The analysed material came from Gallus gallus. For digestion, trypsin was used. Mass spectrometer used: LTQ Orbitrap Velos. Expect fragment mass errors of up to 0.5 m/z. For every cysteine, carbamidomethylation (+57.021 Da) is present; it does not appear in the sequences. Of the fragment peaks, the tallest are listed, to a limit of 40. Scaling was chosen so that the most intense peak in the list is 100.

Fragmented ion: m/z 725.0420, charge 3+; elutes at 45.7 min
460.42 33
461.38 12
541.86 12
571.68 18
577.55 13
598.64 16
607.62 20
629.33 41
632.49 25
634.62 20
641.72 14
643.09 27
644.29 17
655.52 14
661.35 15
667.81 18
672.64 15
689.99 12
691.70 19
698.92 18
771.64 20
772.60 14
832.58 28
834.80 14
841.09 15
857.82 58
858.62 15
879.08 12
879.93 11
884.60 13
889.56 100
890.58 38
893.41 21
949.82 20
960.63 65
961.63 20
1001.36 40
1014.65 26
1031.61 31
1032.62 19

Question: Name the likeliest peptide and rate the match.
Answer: TADEARKELQAAGLSGDALEK
Confidence: 99%
Not ruled out: none

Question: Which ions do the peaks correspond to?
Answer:
ion	m/z
y9	889.56
y10	960.63
b17++	857.82
y19++	1001.36
y9 iso1	890.58
y4	460.42
y11	1031.61
y8	832.58
b12++	643.09
b9	1014.65
y6	632.49
b18++	893.41
b15++	771.64
b11++	607.62
y10 iso1	961.63
b19++	949.82
y11 iso1	1032.62
y4 iso1	461.38
y17++	879.08

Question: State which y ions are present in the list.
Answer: y4, y6, y8, y9, y10, y11, y17 and y19.

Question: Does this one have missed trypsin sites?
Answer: The peptide has 2, after R6 and K7.